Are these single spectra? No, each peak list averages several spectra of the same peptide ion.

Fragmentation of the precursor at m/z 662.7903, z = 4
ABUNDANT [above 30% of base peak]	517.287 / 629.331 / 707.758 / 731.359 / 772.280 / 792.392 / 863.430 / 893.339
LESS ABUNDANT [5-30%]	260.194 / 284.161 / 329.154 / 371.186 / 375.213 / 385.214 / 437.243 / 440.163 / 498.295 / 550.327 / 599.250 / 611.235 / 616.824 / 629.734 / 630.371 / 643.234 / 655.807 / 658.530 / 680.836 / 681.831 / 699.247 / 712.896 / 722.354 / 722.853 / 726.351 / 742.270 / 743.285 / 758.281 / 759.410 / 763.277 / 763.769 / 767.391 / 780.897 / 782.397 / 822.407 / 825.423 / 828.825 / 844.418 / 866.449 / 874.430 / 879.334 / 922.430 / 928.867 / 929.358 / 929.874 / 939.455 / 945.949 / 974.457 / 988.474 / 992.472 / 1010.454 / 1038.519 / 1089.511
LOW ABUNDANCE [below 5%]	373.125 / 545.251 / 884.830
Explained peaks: 772.28 is b12++, 792.39 is y6, 707.76 is b11++, 629.33 is y5, 863.43 is y7, 893.34 is b14++, 498.30 is y4, 992.47 is y8, 643.23 is b10++, 828.83 is b13++, 385.21 is y3, 974.46 is y8-H2O, 763.77 is b12-NH3++, 699.25 is b11-NH3++, 879.33 is b7, 742.27 is b6, 763.28 is b12-H2O++, 928.87 is b15++, 743.29 is b6 M+1, 440.16 is b7++, 658.53 is precursor-NH3++++, 884.83 is b14-NH3++, 373.13 is NEE internal
Call: HLSDEC(cam)HYNEEELEAYMLTHK (prob. 99%)
PTMs: carbamidomethylation on C6
Elemental formula: C113H166N30O40S2
Calculated mass: 2647.1319 Da
Bond coverage: 11 of 20
Order not fixed by the main ion series: H1-C6, Y8-E10, T19-K21

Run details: Material from Zea mays was analysed. Peptides were fragmented with CID.